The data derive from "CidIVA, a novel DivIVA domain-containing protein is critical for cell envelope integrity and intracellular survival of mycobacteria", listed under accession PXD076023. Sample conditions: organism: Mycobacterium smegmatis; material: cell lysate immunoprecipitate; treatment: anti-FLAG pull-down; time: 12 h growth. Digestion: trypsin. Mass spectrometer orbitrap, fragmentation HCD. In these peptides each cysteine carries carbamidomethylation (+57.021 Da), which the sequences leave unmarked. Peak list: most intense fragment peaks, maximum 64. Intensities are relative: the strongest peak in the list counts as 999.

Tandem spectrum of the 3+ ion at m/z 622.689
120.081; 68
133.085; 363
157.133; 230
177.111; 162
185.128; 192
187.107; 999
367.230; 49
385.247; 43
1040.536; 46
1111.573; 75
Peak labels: 120.081 -> immonium F, 157.133 -> a2, 185.128 -> b2, 187.107 -> y2, 367.230 -> b4-H2O, 385.247 -> b4
Putative peptide: AIVTLAPGSRPIDLFGAPA - 0.60